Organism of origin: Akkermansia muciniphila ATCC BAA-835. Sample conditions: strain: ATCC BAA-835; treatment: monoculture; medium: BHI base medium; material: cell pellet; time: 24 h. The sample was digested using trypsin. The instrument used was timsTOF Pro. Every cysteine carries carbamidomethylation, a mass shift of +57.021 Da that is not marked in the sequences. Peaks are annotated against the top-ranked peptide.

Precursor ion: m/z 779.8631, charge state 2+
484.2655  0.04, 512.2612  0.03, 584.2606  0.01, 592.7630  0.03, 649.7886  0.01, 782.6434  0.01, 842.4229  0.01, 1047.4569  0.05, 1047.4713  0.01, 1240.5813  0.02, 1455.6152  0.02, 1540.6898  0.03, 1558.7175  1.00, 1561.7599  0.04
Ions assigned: 1047.4713: y8, 592.7630: y9(2+), 649.7886: y10(2+), 512.2612: b4, 584.2606: y9-NH3(2+), 484.2655: a4, 1558.7175: precursor
Possible sequences:
- LFNHPTNDVWCR [fairly high, 90%]
Precursor error: -1.9 ppm
Bond coverage: 3 of 11
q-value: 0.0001
Measured neutral mass: 1557.712 Da